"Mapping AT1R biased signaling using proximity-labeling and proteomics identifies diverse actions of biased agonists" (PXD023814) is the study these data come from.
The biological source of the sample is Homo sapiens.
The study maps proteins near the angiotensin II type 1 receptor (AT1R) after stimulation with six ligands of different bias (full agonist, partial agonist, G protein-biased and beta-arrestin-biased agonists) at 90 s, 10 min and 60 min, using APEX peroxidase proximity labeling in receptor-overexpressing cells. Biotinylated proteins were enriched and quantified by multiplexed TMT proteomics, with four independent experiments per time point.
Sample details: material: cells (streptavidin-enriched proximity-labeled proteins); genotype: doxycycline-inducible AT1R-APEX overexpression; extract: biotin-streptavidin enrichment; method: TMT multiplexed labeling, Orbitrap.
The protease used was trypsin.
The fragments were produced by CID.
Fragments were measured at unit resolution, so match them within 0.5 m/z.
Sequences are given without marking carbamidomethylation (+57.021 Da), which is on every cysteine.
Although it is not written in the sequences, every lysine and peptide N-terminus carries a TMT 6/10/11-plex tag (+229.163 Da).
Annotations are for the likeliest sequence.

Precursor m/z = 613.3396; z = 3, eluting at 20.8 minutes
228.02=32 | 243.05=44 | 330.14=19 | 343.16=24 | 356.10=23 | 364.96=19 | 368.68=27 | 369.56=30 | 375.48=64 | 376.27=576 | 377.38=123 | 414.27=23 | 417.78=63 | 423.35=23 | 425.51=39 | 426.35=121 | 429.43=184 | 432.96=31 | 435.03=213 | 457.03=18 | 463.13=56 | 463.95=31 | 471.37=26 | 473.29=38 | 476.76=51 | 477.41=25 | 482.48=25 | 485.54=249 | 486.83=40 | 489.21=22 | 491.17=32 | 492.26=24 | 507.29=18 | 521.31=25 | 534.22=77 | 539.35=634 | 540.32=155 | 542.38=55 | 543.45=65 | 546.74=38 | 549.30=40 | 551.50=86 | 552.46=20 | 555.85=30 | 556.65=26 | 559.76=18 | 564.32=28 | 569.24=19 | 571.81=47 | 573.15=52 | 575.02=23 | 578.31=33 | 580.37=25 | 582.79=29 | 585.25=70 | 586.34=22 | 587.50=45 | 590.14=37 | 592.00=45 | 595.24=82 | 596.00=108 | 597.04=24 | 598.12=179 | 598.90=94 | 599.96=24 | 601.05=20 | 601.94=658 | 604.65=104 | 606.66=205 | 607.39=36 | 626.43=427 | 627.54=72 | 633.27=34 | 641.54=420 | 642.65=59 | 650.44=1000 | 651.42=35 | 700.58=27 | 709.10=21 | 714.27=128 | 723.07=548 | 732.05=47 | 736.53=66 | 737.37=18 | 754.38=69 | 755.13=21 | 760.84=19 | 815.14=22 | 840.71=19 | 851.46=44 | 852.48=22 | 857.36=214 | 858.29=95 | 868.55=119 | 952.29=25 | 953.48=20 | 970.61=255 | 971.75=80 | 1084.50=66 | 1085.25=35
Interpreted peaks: 376.27 (y1 +K), 539.35 (y2 +Y), 626.43 (y3 +S), 868.55 (y5 +NQ), 435.03 (y5++), 555.85 (y7++ +EL), 414.27 (b2 +IA), 429.43 (b6++), 970.61 (b7 +L), 650.44 (b10++ +NQS), 851.46 (y5-NH3), 598.12 (b9-H2O++), 641.54 (b10-H2O++), 723.07 (b11-H2O++), 377.38 (y1 M+1), 540.32 (y2 M+1), 627.54 (y3 M+1), 852.48 (y5-NH3 M+1), 971.75 (b7 M+1)
Candidate: IAAENELNQSYK [0.99]
Elemental formula: C75[13C]8H134N18[15N]2O26; Monoisotopic mass: 1836.9987 Da; Share of listed intensity explained: 53%; Cleavages seen: 7 of 11; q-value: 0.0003; From protein: Importin-8 (IPO8, O15397); Location: 20-31; Taxon: Homo sapiens; Precursor neutral mass: 1836.997 Da; Stretches of unproven order: I1-A2, A3-N5, N8-Q9